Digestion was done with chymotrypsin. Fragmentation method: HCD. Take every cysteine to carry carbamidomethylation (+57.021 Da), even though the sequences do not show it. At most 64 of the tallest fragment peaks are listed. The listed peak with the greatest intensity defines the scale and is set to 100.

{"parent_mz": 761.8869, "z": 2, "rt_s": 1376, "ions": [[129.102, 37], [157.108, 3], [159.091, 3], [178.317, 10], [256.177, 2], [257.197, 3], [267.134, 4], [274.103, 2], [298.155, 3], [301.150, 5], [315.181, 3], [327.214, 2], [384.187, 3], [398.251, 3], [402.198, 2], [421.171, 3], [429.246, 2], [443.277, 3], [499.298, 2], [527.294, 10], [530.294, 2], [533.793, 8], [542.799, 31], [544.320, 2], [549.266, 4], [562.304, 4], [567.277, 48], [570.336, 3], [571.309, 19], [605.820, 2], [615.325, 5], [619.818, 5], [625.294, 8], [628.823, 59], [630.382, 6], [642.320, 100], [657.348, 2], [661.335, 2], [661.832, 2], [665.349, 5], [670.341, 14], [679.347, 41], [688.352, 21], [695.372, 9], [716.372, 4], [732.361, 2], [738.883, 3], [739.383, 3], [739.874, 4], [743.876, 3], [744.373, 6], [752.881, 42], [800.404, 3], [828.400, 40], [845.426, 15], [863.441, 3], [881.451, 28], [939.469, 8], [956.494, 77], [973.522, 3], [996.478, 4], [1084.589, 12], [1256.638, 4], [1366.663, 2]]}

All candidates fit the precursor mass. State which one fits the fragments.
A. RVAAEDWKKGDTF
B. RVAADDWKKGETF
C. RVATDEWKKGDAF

The answer is RVAAEDWKKGDTF, option A. b and y ions matched in the spectrum: 19 for A, 8 for B and 5 for C.

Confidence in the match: very strong
Assignments:
W immonium: 159.09
b2: 256.18
int. KK: 257.20
y2: 267.13
int. GDT: 274.10
int. KGD: 301.15
int. WK: 315.18
b3: 327.21
b4: 398.25
int. KGDT: 402.20
y4-18: 421.17
int. KKGD: 429.25
int. WKK: 443.28
a5: 499.30
b5: 527.29
b9-18^2+: 533.79
b9^2+: 542.80
y5-18: 549.27
b10-18^2+: 562.30
y5: 567.28
b10^2+: 571.31
b11-18^2+: 619.82
b6-17: 625.29
b11^2+: 628.82
b6: 642.32
b12-18^2+: 670.34
b12^2+: 679.35
y6: 695.37
precursor-18^2+: 752.88
a7: 800.40
b7: 828.40
y7-18: 863.44
y7: 881.45
b8-17: 939.47
b8: 956.49
y8: 996.48
b9: 1084.59
b11: 1256.64
y12: 1366.66